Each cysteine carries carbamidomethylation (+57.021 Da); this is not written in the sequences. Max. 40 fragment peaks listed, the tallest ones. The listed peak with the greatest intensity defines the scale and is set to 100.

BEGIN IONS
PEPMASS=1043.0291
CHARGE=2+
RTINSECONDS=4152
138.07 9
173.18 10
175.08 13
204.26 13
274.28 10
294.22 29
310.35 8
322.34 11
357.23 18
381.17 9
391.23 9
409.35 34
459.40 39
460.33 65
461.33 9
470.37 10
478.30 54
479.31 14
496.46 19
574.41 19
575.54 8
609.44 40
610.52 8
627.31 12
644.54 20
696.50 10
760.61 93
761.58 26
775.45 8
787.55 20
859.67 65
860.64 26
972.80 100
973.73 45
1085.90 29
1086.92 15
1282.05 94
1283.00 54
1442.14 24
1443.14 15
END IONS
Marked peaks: 175.08 [y1]; 274.28 [y2]; 322.34 [b3-NH3]; 409.35 [b4-NH3]; 459.40 [y4]; 496.46 [b5-NH3]; 574.41 [y5]; 575.54 [y5 iso1]; 627.31 [b6-NH3]; 644.54 [b6]; 760.61 [y7]; 761.58 [y7 iso1]; 787.55 [b7-NH3]; 859.67 [y8]; 860.64 [y8 iso1]; 972.80 [y9]; 973.73 [y9 iso1]; 1085.90 [y10]; 1086.92 [y10 iso1]; 1282.05 [y12]; 1283.00 [y12 iso1]; 1442.14 [y13]; 1443.14 [y13 iso1]
Rank 1: QPLSSMCPVIIVGEDGQVR [almost certain, 99%]
Molecular formula: C88H149N25O29S2; Calculated monoisotopic mass: 2084.0394 Da; Explained intensity: 71%; Cleavages seen: 10 of 18; Precursor neutral mass: 2084.044 Da; Residues the ladder does not order: Q1-M6, P8-V9, G13-E14, G16-Q17

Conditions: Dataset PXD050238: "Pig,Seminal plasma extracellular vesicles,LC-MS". Source species: Sus scrofa domesticus. The sample: strain: Yorkshire; material: seminal plasma extracellular vesicles; extract: ultracentrifugation-isolated vesicles, urea lysis, FASP trypsin digest. The protease used was trypsin. The spectra come from Orbitrap Fusion, and fragmentation was by HCD. The fragment scans are low resolution (about ±0.5 m/z).